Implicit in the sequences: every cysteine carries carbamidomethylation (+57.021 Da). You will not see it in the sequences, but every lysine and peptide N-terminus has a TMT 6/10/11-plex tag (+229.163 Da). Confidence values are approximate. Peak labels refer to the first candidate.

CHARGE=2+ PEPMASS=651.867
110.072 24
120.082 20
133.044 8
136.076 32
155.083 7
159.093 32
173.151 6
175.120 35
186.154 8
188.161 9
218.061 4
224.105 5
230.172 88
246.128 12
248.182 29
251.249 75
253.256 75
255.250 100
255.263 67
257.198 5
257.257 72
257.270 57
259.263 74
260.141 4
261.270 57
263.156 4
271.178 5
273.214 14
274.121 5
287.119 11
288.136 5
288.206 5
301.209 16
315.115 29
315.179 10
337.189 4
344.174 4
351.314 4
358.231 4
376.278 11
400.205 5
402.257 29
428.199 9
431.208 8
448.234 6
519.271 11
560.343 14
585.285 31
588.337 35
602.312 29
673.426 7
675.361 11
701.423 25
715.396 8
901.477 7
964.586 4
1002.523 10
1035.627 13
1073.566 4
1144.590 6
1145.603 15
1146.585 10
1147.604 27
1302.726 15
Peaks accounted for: 133.044 imm(C(cam)), 159.093 imm(W), 175.120 y1, 230.172 intact tag, 271.178 y2-NH3, 273.214 a1, 288.206 y2, 301.209 b1, 315.115 int(PGC), 402.257 b2, 428.199 int(LPGC), 431.208 y3-NH3, 448.234 y3, 560.343 a3, 585.285 y5-NH3, 588.337 b3, 602.312 y5, 673.426 a4, 701.423 b4, 715.396 y6, 901.477 y7, 1002.523 y8, 1302.726 precursor
Call: ATWLPGCIR
Certainty: confident
PTMs: only the fixed ones; Molecular formula: C56[13C]4H96N15[15N]O14S; Calculated mass: 1301.7117 Da; Bond coverage: 7 of 8; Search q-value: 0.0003; Source protein: Uncharacterized protein (MGAL_10B041942, A0A8B6ED70); Species: Mytilus galloprovincialis; Neutral mass: 1301.719 Da; Order not shown by the fragments: P5-G6

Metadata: This one is from Mytilus galloprovincialis. Experimental condition: material: oocytes; multiplexed conditions: seawater control, DMSO 1.5 M, ethylene glycol 1.5 M, each cryoprotectant with flash freezing or monitored slow freezing; fraction: 8. The digestion used trypsin. The experiment used LTQ Orbitrap Elite as its mass spectrometer.